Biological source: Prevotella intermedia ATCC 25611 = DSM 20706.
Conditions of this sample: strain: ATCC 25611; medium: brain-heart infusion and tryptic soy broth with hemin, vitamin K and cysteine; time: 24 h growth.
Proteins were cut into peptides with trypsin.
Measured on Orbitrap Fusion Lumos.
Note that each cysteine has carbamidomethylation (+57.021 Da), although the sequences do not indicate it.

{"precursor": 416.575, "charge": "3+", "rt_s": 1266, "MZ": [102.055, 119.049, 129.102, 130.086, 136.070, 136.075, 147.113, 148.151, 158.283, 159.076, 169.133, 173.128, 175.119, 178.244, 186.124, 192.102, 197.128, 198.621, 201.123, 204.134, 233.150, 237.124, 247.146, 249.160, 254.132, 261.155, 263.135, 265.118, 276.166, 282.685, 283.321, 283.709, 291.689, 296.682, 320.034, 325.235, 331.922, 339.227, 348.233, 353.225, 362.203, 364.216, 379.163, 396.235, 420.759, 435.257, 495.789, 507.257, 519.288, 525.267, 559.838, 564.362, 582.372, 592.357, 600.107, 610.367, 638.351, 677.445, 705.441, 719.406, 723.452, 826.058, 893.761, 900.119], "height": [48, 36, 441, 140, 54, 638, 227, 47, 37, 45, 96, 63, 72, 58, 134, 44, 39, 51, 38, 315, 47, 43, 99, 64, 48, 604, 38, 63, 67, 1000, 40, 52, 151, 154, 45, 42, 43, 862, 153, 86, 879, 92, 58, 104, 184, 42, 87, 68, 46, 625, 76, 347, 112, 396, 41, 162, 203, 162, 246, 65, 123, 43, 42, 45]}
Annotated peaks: y1 +K 147.113; y2 +G 204.134; y3 +G 261.155; y4 +T 362.203; y5 +Y 525.267; y5 2+ 263.135; y6 +L 638.351; y9 2+ +RPV 495.789; y10 2+ +K 559.838; b5 610.367; b6 +L 723.452; y1-H2O 129.102; y1-NH3 130.086; y2-H2O 186.124; y5-H2O 507.257; y5-H2O 2+ 254.132; y7-H2O 719.406; b3-H2O 396.235; b3-H2O 2+ 198.621; b4-H2O 2+ 247.146; b5-H2O 592.357; b5-H2O 2+ 296.682; b6-H2O 705.441; b6-H2O 2+ 353.225; a1 102.055; a5 582.372; int. TG 159.076; int. PV-CO 169.133; int. PV 197.128; int. YT-CO 237.124; int. YT 265.118; int. YTGG 379.163; Y immonium 136.075
Suggested sequence: EKRPVLYTGGK (very high, 99%)
Elemental formula: C56H94N16O16; Calculated monoisotopic mass: 1246.7034 Da; Share of listed intensity explained: 62%; Backbone bonds with an ion: 8 of 10; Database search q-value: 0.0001; Observed mass: 1246.703 Da; Residues whose order the peaks leave open: R3-V5